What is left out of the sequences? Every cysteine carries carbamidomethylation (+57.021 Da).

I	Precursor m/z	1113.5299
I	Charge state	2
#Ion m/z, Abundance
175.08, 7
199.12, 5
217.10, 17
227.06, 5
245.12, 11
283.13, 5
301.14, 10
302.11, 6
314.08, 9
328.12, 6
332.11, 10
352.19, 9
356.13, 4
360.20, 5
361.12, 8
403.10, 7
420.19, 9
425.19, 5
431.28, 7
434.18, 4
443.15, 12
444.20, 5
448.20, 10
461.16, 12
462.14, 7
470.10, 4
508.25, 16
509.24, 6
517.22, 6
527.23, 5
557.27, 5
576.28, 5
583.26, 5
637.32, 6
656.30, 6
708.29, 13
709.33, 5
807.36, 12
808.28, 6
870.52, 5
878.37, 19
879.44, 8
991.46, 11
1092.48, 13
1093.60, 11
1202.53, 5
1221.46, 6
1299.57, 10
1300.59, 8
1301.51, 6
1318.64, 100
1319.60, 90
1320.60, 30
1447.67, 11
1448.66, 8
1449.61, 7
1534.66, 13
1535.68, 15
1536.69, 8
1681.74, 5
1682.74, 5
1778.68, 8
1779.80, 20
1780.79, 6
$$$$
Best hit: GAGDFPFSEPETLAVAEFWR
P(correct): 99%
Also possible: none close
Mods: none | Elemental formula: C104H144N24O31 | Calculated mass: 2225.0429 Da | Mass error: +1.0 ppm | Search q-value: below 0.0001 | Protein match: Peptidase M14, carboxypeptidase A (Tery_2921, Q110I7) | Residues the ladder does not order: G1-D4
Fragment assignments: y1 at 175.08, y2 at 361.12, y3 at 508.25, y4 at 637.32, y5 at 708.29, y6 at 807.36, y7 at 878.37, y8 at 991.46, y9 at 1092.48, y10 at 1221.46, y11 at 1318.64, y12 at 1447.67, y13 at 1534.66, y14 at 1681.74, y15 at 1778.68, b4 at 301.14, b5 at 448.20, b4-18 at 283.13, b6-18 at 527.23, a5 at 420.19, a6 at 517.22, y3 M+1 at 509.24, y5 M+1 at 709.33, y6 M+1 at 808.28, y7 M+1 at 879.44, y9 M+1 at 1093.60, y11 M+1 at 1319.60, y12 M+1 at 1448.66, y13 M+1 at 1535.68, y14 M+1 at 1682.74

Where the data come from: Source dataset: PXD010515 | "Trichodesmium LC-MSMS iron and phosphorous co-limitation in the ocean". Material from Trichodesmium erythraeum IMS101 was analysed. The protein sample was treated with trypsin for digestion. Mass spectrometer used: Orbitrap Fusion. Fragment tolerance: 0.5 m/z.